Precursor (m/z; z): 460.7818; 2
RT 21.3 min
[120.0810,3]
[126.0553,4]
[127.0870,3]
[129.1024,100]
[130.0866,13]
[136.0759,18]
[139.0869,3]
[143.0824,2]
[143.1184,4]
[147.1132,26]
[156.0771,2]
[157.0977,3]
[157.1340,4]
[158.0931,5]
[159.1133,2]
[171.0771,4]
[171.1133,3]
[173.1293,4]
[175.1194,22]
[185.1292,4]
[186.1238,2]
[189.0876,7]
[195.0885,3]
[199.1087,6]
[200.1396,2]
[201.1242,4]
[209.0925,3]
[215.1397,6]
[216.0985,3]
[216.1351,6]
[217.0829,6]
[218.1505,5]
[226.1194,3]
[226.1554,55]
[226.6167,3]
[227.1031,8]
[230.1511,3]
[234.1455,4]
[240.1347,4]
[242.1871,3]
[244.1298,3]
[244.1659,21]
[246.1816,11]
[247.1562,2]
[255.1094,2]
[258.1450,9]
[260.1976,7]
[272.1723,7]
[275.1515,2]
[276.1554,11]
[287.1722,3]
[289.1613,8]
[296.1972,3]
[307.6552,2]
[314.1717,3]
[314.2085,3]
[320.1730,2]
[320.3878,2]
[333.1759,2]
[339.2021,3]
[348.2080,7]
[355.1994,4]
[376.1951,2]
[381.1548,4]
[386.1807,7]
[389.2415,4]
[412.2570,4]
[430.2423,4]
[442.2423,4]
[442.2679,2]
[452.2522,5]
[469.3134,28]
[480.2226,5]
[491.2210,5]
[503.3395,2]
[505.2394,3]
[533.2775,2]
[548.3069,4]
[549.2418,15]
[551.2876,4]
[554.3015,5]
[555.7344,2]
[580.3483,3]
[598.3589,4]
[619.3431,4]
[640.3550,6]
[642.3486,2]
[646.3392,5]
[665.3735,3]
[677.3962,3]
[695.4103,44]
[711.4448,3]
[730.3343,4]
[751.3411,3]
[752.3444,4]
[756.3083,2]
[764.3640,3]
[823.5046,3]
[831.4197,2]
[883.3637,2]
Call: PKPQ(deam)PKPK (confidence 99%)
Chemical formula: C43H73N11O11
Mass error: -0.1 ppm
Intensity explained: 46%
Bonds covered: 6 of 7
Source protein: Unconventional myosin-Ie (MYO1E, Q12965)
Taxon: Homo sapiens
Fragment annotation:
y(1): 147.1132
y(2): 244.1659
y(4): 469.3134
y(5): 598.3589
y(6): 695.4103
y(6)^2: 348.2080
y(7): 823.5046
y(7)^2: 412.2570
b(2): 226.1554
b(4): 452.2522
b(6): 677.3962
b(6)^2: 339.2021
y(1)-H2O: 129.1024
y(1)-NH3: 130.0866
KPQ(deam) internal: 355.1994

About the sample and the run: Sample from Homo sapiens. Experimental condition: clinical group: histologically normal; time: fetal; material: heart; extract: basic reversed-phase peptide fractionation; method: basic reversed-phase fractionation, LTQ Orbitrap Elite; fraction: 04. The digest was prepared with trypsin. Method used for fragmentation: HCD.